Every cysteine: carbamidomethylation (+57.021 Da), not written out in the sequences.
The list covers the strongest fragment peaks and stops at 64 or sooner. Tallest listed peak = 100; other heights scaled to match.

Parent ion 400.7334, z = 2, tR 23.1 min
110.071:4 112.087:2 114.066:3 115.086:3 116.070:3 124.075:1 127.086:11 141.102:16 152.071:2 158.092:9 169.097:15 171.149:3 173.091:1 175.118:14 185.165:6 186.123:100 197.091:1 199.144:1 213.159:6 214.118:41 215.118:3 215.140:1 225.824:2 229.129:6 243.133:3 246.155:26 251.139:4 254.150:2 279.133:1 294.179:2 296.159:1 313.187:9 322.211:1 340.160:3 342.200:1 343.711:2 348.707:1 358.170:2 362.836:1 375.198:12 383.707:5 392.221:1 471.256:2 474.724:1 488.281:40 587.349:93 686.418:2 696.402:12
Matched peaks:
175.12  y1
246.16  y2
375.20  y3
488.28  y4
587.35  y5
294.18  y5^2
686.42  y6
343.71  y6^2
214.12  b2
313.19  b3
158.09  y1-NH3
229.13  y2-NH3
358.17  y3-NH3
471.26  y4-NH3
197.09  b2-NH3
296.16  b3-NH3
186.12  a2
392.22  p-NH3^2
171.15  VV-CO internal
185.17  VL-CO internal
199.14  VV internal
213.16  VL internal
215.14  LE-CO internal
243.13  LE internal
342.20  VLE internal
112.09  R-NH3 immonium
Matches:
1. NVVLEAR 0.99
Modified residues: none
Elemental formula: C34H61N11O11
Monoisotopic mass: 799.4552 Da
Precursor mass error: -3.7 ppm
Matched intensity: 80%
Cleavages seen: 6 of 6
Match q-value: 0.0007
Species: Homo sapiens
Termini: one end was not made by the enzyme

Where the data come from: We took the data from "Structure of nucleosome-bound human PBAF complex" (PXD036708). Sample organism: Homo sapiens. Proteins were subjected to digestion with trypsin. Measured on Q Exactive (HCD).